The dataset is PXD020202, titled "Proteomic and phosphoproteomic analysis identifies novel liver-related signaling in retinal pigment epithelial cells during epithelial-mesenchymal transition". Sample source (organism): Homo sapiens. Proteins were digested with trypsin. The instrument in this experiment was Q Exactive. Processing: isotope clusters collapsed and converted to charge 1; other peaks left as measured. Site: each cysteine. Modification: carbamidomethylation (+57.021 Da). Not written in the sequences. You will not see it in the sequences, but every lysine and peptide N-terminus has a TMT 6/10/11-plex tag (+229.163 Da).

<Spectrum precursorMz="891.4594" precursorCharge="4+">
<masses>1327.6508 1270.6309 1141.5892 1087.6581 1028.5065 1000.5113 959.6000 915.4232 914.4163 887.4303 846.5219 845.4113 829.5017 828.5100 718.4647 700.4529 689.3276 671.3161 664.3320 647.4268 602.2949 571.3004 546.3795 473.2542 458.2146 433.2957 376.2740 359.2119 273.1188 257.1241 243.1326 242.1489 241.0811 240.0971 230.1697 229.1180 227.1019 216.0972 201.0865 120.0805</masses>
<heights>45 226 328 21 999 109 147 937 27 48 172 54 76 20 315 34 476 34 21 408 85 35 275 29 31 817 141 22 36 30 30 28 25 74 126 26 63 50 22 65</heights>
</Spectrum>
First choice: ENESPEILEGSQFVETAEEQQLQATLGK
ID confidence: 0.99
Runners-up: nothing close
Modified residues: only the fixed ones; Monoisotopic mass: 3561.8092 Da; Backbone bonds with an ion: 17 of 27; Protein: Glutamate-rich protein 5 (ERICH5, Q6P6B1); Position in protein: 224-251; Species: Homo sapiens; Measured neutral mass: 3561.808 Da; Order not fixed by the main ion series: P5-E6, S11-Q20
Marked peaks: 120.0805 [imm F], 201.0865 [AE internal], 216.0972 [SQ internal], 227.1019 [PE internal], 229.1180 [VE internal], 230.1697 [intact tag], 242.1489 [QL internal], 243.1326 [EI internal], 257.1241 [QQ internal], 273.1188 [GSQ internal], 359.2119 [b1+], 376.2740 [y1+], 433.2957 [y2+], 473.2542 [b2+], 546.3795 [y3+], 602.2949 [b3+], 647.4268 [y4+], 671.3161 [b4-H2O+], 689.3276 [b4+], 700.4529 [y5-H2O+], 718.4647 [y5+], 828.5100 [y6-H2O+], 829.5017 [y6-NH3+], 846.5219 [y6+], 887.4303 [a6+], 915.4232 [b6+], 959.6000 [y7+], 1000.5113 [a7+], 1028.5065 [b7+], 1087.6581 [y8+], 1141.5892 [b8+], 1270.6309 [b9+], 1327.6508 [b10+]